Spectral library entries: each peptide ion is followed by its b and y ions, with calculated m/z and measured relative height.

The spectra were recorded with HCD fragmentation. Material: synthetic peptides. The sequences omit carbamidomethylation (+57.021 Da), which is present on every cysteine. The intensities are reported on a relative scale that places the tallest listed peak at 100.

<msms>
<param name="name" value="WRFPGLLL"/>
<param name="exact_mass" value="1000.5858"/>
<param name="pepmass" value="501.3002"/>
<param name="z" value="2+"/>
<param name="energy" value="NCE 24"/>
<mz>132.102 245.186 343.188 379.211 435.753 490.256 512.344 644.330 659.413 757.414 815.514 870.498</mz>
<y>24 33 2 13 47 3 2 6 2 100 1 50</y>
<annotation>"y1" "y2" "b2" "b6++" "b7++" "b3" "y5" "b5" "y6" "b6" "y7" "b7"</annotation>
</msms>

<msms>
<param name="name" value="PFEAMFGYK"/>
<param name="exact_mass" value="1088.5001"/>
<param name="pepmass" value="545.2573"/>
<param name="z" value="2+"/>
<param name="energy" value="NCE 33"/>
<mz>147.113 245.128 310.176 367.198 374.171 445.208 514.266 576.249 645.307 716.344 845.386 992.455</mz>
<y>54 46 17 35 24 14 40 8 31 46 100 98</y>
<annotation>"y1" "b2" "y2" "y3" "b3" "b4" "y4" "b5" "y5" "y6" "y7" "y8"</annotation>
</msms>

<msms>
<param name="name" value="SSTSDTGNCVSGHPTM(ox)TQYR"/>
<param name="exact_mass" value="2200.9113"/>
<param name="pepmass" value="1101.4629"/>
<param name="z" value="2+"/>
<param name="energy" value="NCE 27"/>
<mz>175.119 338.182 567.289 783.843 812.354 815.372 862.878 912.424 920.391 963.907 1014.407 1014.431 1049.483 1096.421 1106.505 1193.537 1290.501 1292.605</mz>
<y>8 6 6 7 9 8 49 100 8 7 9 9 9 6 25 29 65 10</y>
<annotation>"y1" "y2" "y4" "y13++" "y14++" "y6" "y15++" "y7" "y16++" "y17++" "b19++" "y18++" "y8" "b11" "y9" "y10" "b13" "y11"</annotation>
</msms>

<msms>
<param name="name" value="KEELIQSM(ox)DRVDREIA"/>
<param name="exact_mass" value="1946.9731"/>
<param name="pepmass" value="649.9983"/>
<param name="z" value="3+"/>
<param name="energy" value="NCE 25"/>
<mz>258.145 387.187 429.743 488.283 500.271 604.290 613.356 668.320 724.862 781.404 845.925 910.446</mz>
<y>7 8 10 8 4 11 6 21 33 30 75 100</y>
<annotation>"b2" "b3" "y7++" "y4" "b4" "y10++" "b5" "y11++" "y12++" "y13++" "y14++" "y15++"</annotation>
</msms>

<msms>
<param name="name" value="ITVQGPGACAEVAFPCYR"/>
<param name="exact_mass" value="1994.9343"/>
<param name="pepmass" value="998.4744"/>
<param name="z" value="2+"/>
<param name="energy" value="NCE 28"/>
<mz>175.119 215.139 314.207 338.182 442.266 498.213 499.287 595.266 653.362 724.399 742.334 749.334 777.845 813.371 841.874 884.429 891.409 912.440 955.467 1041.482 1084.509 1112.519 1183.578 1254.615 1272.550 1343.587 1400.609 1401.683 1497.661 1554.683 1682.741 1781.810</mz>
<y>5 12 1 3 6 3 5 100 1 4 36 34 33 37 18 3 6 20 1 18 3 20 3 5 39 9 6 5 41 54 7 1</y>
<annotation>"y1" "b2" "b3" "y2" "b4" "y3" "b5" "y4" "b7" "b8" "y5" "y13++" "y14++" "y6" "y15++" "b9" "y16++" "y7" "b10" "y8" "b11" "y9" "b12" "b13" "y10" "y11" "y12" "b14" "y13" "y14" "y15" "y16"</annotation>
</msms>

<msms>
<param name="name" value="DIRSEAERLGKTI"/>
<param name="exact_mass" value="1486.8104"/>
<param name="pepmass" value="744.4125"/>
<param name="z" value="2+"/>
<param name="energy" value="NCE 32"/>
<mz>132.102 229.118 233.150 361.245 385.219 418.266 472.251 479.241 531.350 535.783 552.306 564.294 601.294 628.341 630.357 686.899 801.374 816.494 887.531 1016.573 1103.605</mz>
<y>1 2 1 1 3 1 1 2 1 1 1 1 2 4 13 100 2 1 2 1 3</y>
<annotation>"y1" "b2" "y2" "y3" "b3" "y4" "b4" "b8++" "y5" "b9++" "y10++" "b10++" "b5" "b11++" "y11++" "y12++" "b7" "y7" "y8" "y9" "y10"</annotation>
</msms>

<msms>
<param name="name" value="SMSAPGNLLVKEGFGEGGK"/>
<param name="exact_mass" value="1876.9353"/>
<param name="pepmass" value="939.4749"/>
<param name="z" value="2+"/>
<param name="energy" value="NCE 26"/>
<mz>219.080 261.156 306.112 377.149 651.310 751.404 780.352 786.923 830.439 871.434 908.447 1007.516 1120.600 1501.801</mz>
<y>5 9 10 3 9 100 8 16 25 4 24 12 13 22</y>
<annotation>"b2" "y3" "b3" "b4" "y7" "y15++" "y8" "y16++" "y17++" "b9" "y9" "y10" "y11" "y15"</annotation>
</msms>

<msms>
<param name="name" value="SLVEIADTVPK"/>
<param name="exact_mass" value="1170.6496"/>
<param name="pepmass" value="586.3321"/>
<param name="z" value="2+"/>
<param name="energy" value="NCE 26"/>
<mz>147.113 201.123 244.166 300.192 315.676 343.234 372.219 429.234 436.740 444.282 486.274 542.318 542.816 559.309 613.356 630.346 728.383 743.430 829.430 872.472 928.499 971.541 1084.625</mz>
<y>2 100 42 31 1 4 2 24 1 6 25 6 1 13 2 46 3 52 1 70 1 46 1</y>
<annotation>"y1" "b2" "y2" "b3" "y6++" "y3" "y7++" "b4" "y8++" "y4" "y9++" "b5" "y10++" "y5" "b6" "y6" "b7" "y7" "b8" "y8" "b9" "y9" "y10"</annotation>
</msms>

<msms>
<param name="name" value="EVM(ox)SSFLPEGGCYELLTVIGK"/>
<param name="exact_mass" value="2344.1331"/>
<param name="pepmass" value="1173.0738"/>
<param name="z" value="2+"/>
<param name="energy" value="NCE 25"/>
<mz>147.113 204.134 229.118 317.218 376.154 416.287 463.186 517.334 550.218 630.419 697.286 743.503 768.392 810.370 824.934 872.545 1035.609 1036.466 1059.018 1093.487 1150.509 1195.639 1252.661 1309.682 1438.725 1535.777 1648.861 1795.930 1828.813 1882.962</mz>
<y>1 9 1 14 7 7 4 10 5 5 11 4 4 36 3 2 2 1 2 1 1 1 3 7 3 100 11 3 1 1</y>
<annotation>"y1" "y2" "b2" "y3" "b3" "y4" "b4" "y5" "b5" "y6" "b6" "y7" "y14++" "b7" "y15++" "y8" "y9" "b9" "y19++" "b10" "b11" "y10" "y11" "y12" "y13" "y14" "y15" "y16" "b16" "y17"</annotation>
</msms>

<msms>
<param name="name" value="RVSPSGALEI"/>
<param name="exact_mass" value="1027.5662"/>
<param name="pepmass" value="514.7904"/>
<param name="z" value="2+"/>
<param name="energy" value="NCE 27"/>
<mz>132.102 256.177 261.145 292.661 328.180 343.209 374.229 384.722 449.243 527.294 584.315 655.352 686.372 768.436 897.479</mz>
<y>23 2 11 1 17 5 3 10 5 3 16 100 1 98 68</y>
<annotation>"y1" "b2" "y2" "b6++" "b7++" "b3" "y3" "b8++" "b9++" "b5" "b6" "b7" "y7" "b8" "b9"</annotation>
</msms>

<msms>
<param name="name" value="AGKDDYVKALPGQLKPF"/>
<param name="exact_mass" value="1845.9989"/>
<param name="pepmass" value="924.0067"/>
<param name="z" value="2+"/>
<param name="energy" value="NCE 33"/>
<mz>166.086 257.161 263.139 372.188 391.234 474.743 487.215 504.318 531.285 608.322 650.278 672.351 689.398 728.893 749.346 786.451 792.941 841.467 877.441 899.535 948.479 970.572 1061.563 1098.667 1158.615 1197.735 1215.637 1343.695 1360.799 1456.779 1475.826 1584.874 1590.853</mz>
<y>3 5 100 17 21 1 19 1 2 2 20 14 1 6 27 19 5 3 10 3 19 6 49 10 2 3 3 12 2 9 1 6 1</y>
<annotation>"y1" "b3" "y2" "b4" "y3" "b9++" "b5" "y4" "b10++" "b12++" "b6" "b13++" "y6" "b14++" "b7" "y7" "b15++" "b16++" "b8" "y8" "b9" "y9" "b10" "y10" "b11" "y11" "b12" "b13" "y12" "b14" "y13" "b15" "y14"</annotation>
</msms>

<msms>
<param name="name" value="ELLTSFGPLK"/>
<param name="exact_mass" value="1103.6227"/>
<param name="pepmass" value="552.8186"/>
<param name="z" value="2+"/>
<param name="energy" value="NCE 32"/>
<mz>147.113 243.134 260.197 281.173 324.689 356.218 357.250 375.213 414.271 431.755 457.266 561.340 648.372 749.419 862.503 975.587</mz>
<y>12 40 2 1 1 3 18 2 37 2 1 30 70 100 60 2</y>
<annotation>"y1" "b2" "y2" "y5++" "y6++" "b3" "y3" "y7++" "y4" "y8++" "b4" "y5" "y6" "y7" "y8" "y9"</annotation>
</msms>

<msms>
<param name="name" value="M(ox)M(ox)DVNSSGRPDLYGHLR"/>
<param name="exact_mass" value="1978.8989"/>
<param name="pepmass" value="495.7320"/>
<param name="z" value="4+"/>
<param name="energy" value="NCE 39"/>
<mz>175.119 213.135 241.645 288.203 295.078 323.177 379.719 395.216 410.105 425.262 453.237 482.283 485.759 509.173 563.809 592.320 611.745 623.216 635.836 645.347 679.352 736.374 758.431 785.908 843.421 873.458 970.510</mz>
<y>47 26 16 35 12 10 3 2 14 25 4 100 7 7 3 35 5 4 40 35 72 74 25 3 2 6 22</y>
<annotation>"y1" "y3++" "y4++" "y2" "b2" "y5++" "y6++" "y10+++" "b3" "y3" "y12+++" "y4" "y8++" "b4" "y9++" "y10++" "b11++" "b5" "y11++" "y5" "y12++" "y13++" "y6" "y14++" "y15++" "y7" "y8"</annotation>
</msms>

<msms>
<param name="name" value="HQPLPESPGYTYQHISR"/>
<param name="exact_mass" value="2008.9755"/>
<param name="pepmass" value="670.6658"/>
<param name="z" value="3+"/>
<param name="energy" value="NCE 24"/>
<mz>175.119 256.651 262.151 266.125 375.235 395.198 402.212 452.735 472.235 476.262 512.294 534.267 604.291 611.304 640.353 654.820 702.357 749.852 767.868 789.389 803.416 818.381 824.410 872.936 874.923 904.464 936.966 943.463 1067.527 1106.526 1124.548 1207.574 1221.601 1308.633 1370.638 1498.696 1534.729</mz>
<y>2 3 5 79 3 2 2 3 2 11 8 3 3 32 7 11 6 2 54 12 8 3 6 100 1 12 3 7 2 2 5 2 10 3 1 1 2</y>
<annotation>"y1" "y4++" "y2" "b2" "y3" "b7++" "y6++" "y7++" "b9++" "b4" "y4" "y8++" "b11++" "y10++" "y5" "y11++" "b6" "b13++" "y13++" "b7" "y6" "b14++" "y14++" "y15++" "b15++" "y7" "y16++" "b9" "y8" "b10" "y9" "b11" "y10" "y11" "b12" "b13" "y13"</annotation>
</msms>